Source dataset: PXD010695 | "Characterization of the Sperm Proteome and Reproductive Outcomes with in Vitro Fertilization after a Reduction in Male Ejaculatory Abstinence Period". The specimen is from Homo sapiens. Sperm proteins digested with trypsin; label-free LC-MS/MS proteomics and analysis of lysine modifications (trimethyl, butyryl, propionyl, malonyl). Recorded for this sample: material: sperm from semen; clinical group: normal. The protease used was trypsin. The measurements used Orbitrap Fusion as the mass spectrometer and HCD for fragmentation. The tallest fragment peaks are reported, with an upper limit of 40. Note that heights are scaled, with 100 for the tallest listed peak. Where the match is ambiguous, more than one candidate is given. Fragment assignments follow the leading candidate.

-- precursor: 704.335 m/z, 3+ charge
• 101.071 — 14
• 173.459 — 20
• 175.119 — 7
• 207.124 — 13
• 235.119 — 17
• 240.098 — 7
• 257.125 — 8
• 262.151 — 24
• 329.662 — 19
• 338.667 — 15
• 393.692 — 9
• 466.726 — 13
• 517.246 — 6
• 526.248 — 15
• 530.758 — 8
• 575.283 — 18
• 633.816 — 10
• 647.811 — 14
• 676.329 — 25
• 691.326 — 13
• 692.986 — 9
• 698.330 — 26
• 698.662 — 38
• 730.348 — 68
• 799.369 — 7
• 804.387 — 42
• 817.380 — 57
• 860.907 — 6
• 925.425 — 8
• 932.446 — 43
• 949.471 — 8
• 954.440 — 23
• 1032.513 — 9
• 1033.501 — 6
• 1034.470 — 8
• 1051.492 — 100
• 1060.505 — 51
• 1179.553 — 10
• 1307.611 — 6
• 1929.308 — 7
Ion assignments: 1051.492 is y9+; 730.348 is y6+; 817.380 is y7+; 1060.505 is b7+; 932.446 is b6+; 804.387 is b5+; 698.662 is precursor-NH3+++; 698.330 is precursor-H2O+++; 676.329 is b4+; 262.151 is y2+; 954.440 is y8+; 575.283 is b3+; 235.119 is int(PH); 526.248 is y9++; 647.811 is b9++; 101.071 is imm(Q); 207.124 is int(PH-CO); 691.326 is b10++; 1179.553 is y10+; 1032.513 is a7+; 925.425 is b14++; 257.125 is int(QQ); 1034.470 is y9-NH3+; 799.369 is y7-H2O+; 175.119 is y1+; 1307.611 is y11+; 860.907 is b13++; 517.246 is y9-H2O++
Proposed sequence: (+229.16)-GC(+57.02)QTQQQPHSPQNESR (almost certain, 99%)
PTMs: a TMT 6/10/11-plex tag on the N-terminus and carbamidomethylation on C2
Calculated monoisotopic mass: 2109.9813 Da
Share of listed intensity explained: 84%
Cleavages seen: 11 of 15
Protein: Sperm mitochondrial-associated cysteine-rich protein (SMCP, P49901)
Residues: 98-113
Neutral mass: 2109.983 Da
Stretches of unproven order: G1-Q3, P11-N13